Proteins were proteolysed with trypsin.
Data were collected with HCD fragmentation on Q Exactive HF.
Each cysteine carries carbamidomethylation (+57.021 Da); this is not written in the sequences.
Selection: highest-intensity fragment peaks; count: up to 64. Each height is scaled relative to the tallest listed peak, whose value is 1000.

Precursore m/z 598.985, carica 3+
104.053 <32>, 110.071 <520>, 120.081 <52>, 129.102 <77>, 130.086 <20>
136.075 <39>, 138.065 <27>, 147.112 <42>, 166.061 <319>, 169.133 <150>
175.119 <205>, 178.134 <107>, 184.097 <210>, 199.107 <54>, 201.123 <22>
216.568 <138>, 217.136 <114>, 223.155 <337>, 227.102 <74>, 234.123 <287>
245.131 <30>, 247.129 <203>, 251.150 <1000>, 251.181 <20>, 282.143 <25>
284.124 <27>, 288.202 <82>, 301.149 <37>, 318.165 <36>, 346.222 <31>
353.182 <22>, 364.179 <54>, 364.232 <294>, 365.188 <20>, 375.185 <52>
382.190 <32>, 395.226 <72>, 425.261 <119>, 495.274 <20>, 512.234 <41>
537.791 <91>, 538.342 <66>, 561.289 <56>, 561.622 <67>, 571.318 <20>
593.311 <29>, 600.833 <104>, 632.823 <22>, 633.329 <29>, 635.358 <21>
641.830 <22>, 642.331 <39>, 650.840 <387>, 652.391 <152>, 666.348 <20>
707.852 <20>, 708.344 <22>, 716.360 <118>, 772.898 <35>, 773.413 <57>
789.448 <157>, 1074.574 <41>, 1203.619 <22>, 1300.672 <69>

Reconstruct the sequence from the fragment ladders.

The precursor sits at m/z 598.985 with charge 3+, so the neutral mass is 1793.933 Da.

y ladder, starting at 19.018 for water plus a proton, read from the C-terminus:
y1 175.119: +156.101 = R
y2 288.202: +113.083 = L/I
y3 425.261: +137.059 = H
y4 538.342: +113.081 = L/I
y5 652.391: +114.049 = N
y6 789.448: +137.057 = H
y8 1074.574: +285.126 = possibly E + R
y9 1203.619: +129.045 = E
y10 1300.672: +97.053 = P
From the last y ion to the whole peptide (MH+): 494.27 = a stretch of undetermined residues

The b series is read from the N-terminus and starts from a proton (1.007):
b2 251.150: +250.143 = possibly H + L/I
b3 364.232: +113.082 = L/I
b4 495.274: +131.042 = M

These singly charged ions give only part of the sequence: <250.143>LMPE<285.126>HNLHLR. Read L as L or I.

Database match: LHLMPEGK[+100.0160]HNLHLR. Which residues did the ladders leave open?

250.143: LH, 250.143 by calculation
285.126: GK[+100.0160], 285.132 by calculation
Its calculated mass is 1793.936 Da, and the precursor gives 1793.933.

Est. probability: 99%
Assigned peaks: 251.150 is b(2); 110.071 is imm(H); 650.840 is y(10)++; 223.155 is a(2); 364.232 is b(3); 175.119 is y(1); 789.448 is y(6); 652.391 is y(5); 425.261 is y(3); 716.360 is y(11)++; 217.136 is int(LM-CO); 537.791 is y(8)++; 288.202 is y(2); 227.102 is int(PE); 395.226 is y(6)++; 1300.672 is y(10); 561.622 is y(13)+++ 13C; 538.342 is y(4); 561.289 is y(13)+++; 199.107 is int(PE-CO); 512.234 is int(PEGK[+100.0160]); 1074.574 is y(8); 642.331 is y(10)-NH3++; 772.898 is y(12)++; 382.190 is int(HLM); 104.053 is imm(M); 346.222 is b(3)-H2O; 245.131 is int(LM); 593.311 is precursor-NH3+++; 284.124 is int(PEG); 1203.619 is y(9); 641.830 is y(10)-H2O++; 635.358 is y(5)-NH3; 707.852 is y(11)-NH3++; 495.274 is b(4)